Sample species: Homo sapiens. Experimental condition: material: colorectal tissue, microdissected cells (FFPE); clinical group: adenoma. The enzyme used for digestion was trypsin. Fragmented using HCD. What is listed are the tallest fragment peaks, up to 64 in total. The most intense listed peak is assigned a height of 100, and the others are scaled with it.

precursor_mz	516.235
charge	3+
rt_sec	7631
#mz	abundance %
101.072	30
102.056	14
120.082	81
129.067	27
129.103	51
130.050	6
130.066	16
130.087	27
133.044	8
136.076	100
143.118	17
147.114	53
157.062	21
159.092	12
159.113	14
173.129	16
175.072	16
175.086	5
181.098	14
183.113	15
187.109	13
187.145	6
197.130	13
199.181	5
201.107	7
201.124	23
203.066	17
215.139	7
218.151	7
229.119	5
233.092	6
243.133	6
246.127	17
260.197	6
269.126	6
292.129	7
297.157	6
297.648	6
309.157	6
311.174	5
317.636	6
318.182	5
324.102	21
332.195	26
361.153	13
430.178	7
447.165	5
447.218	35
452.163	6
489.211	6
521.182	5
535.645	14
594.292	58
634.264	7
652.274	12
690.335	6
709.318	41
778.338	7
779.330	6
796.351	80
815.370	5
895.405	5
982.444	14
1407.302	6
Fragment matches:
| m/z | ion |
|---|---|
| 147.114 | y1 +K |
| 218.151 | y2 +A |
| 332.195 | y3 +N |
| 447.218 | y4 +D |
| 594.292 | y5 +F |
| 297.648 | y5^2 |
| 709.318 | y6 +D |
| 796.351 | y7 +S |
| 982.444 | y9 +SV |
| 129.067 | b2 +GA |
| 292.129 | b3 +Y |
| 452.163 | b4 +C(cam) |
| 652.274 | b6 +LS |
| 129.103 | y1-H2O |
| 130.087 | y1-NH3 |
| 201.124 | y2-NH3 |
| 778.338 | y7-H2O |
| 779.330 | y7-NH3 |
| 634.264 | b6-H2O |
| 101.072 | a2 |
| 159.113 | internal SV-CO |
| 175.072 | internal SD-CO |
| 187.109 | internal SV |
| 203.066 | internal SD |
| 324.102 | internal YC(cam) |
| 361.153 | internal C(cam)LS |
| 120.082 | immonium F |
| 133.044 | immonium C(cam) |
| 136.076 | immonium Y |
Top hit: GAYC(cam)LSVSDFDNAK
ID confidence: firm, 99%
Other candidates: none
Formula: C66H99N17O24S
Monoisotopic mass: 1545.6770 Da
Species: Homo sapiens
Neutral mass: 1545.683 Da
Residues the ladder does not order: G1-A2